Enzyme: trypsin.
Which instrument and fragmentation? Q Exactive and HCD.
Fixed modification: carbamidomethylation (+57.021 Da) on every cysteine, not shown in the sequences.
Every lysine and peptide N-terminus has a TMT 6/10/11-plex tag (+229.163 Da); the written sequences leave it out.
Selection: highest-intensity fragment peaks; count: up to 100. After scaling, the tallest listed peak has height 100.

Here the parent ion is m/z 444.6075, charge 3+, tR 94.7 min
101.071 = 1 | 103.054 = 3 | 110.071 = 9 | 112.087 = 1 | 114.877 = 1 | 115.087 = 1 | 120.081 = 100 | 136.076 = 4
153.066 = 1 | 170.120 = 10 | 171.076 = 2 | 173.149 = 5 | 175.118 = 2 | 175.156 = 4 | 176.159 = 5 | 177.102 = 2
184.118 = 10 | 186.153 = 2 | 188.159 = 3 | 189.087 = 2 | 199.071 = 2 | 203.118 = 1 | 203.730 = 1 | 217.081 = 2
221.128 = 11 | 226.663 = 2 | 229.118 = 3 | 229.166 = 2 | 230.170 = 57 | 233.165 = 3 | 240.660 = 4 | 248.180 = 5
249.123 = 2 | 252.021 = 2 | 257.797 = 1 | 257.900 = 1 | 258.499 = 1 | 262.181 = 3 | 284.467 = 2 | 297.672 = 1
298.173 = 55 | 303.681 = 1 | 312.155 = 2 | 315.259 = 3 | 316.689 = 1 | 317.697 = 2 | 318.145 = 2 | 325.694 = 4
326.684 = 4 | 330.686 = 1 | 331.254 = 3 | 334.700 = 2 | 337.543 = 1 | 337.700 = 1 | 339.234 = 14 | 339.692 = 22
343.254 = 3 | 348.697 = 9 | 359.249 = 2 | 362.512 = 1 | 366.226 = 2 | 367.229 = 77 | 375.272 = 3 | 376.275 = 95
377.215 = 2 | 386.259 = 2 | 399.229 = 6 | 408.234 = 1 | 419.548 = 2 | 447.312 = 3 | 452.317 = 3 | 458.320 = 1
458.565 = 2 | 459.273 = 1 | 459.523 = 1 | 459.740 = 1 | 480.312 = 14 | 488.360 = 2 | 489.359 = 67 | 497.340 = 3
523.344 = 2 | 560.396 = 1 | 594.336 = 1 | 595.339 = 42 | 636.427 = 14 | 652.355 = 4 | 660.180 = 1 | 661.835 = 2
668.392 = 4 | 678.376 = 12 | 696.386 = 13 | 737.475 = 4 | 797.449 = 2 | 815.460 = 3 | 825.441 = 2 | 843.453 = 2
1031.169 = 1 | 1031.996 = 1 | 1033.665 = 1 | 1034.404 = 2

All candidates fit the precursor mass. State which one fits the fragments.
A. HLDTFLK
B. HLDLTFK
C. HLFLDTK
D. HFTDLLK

Choice A (HLDTFLK). The number of matched b and y ions is 13 for A, 9 for B, 5 for C and 5 for D.

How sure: 99%
Labelled peaks: Imm-H at 110.07, Imm-F at 120.08, b1++ at 184.12, DT-CO internal at 189.09, DT-H2O internal at 199.07, DT internal at 217.08, TF-CO internal at 221.13, LD internal at 229.12, intact tag at 230.17, b2++ at 240.66, TF internal at 249.12, b3++ at 298.17, a1 at 339.23, b4-H2O++ at 339.69, b4++ at 348.70, y1-NH3 at 359.25, b1 at 367.23, y1 at 376.28, a2 at 452.32, b2 at 480.31, y2 at 489.36, b3 at 595.34, y3 at 636.43, a4 at 668.39, b4-H2O at 678.38, b4 at 696.39, y4 at 737.48, a5 at 815.46, b5-H2O at 825.44, b5 at 843.45